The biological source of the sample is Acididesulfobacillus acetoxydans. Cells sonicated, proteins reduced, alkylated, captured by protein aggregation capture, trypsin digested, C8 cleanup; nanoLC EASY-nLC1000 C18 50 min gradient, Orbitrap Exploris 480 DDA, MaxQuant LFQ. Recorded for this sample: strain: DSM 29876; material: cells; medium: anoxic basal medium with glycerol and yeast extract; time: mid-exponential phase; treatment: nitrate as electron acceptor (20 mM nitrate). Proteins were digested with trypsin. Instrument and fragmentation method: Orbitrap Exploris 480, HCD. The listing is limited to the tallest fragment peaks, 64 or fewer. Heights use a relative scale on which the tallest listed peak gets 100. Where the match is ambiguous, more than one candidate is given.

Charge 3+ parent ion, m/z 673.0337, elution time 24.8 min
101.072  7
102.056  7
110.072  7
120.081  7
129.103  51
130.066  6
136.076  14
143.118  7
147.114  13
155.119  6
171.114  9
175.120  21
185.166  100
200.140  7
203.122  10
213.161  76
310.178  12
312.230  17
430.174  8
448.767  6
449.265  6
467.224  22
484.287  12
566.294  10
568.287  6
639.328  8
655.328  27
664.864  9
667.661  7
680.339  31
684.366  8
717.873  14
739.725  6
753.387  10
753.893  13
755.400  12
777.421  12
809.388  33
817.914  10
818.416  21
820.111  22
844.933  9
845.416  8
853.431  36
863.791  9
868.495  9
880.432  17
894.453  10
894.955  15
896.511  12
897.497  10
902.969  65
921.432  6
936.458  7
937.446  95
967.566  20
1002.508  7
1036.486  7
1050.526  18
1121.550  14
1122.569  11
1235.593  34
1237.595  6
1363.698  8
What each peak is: {"175.120": "y1 +R", "467.224": "y3 +YE", "566.294": "y4 +V", "680.339": "y5 +N", "809.388": "y6 +E", "880.432": "y7 +A", "937.446": "y8 +G", "1050.526": "y9 +L", "1121.550": "y10 +A", "1235.593": "y11 +N", "1363.698": "y12 +K", "717.873": "y13^2+ +A", "753.387": "y14^2+ +A", "817.914": "y15^2+ +E", "853.431": "y16^2+ +A", "902.969": "y17^2+ +V", "213.161": "b2 +VI", "312.230": "b3 +V", "896.511": "b9", "448.767": "b9^2+", "967.566": "b10 +A", "484.287": "b10^2+", "894.453": "y17-NH3^2+", "185.166": "a2", "143.118": "internal VA-CO", "171.114": "internal VA", "200.140": "internal AK", "102.056": "immonium E", "136.076": "immonium Y", "449.265": "b9^2+ isotope", "753.893": "y14^2+ isotope", "894.955": "y17-NH3^2+ isotope"}
Possible peptides:
1. VIVAEAAKNALGAENVYER: 99%
Molecular formula: C88H145N25O29 | Explained intensity: 68% | Source protein: Adenylyl-sulfate reductase (DEACI_0465, A0A8S0XAH9)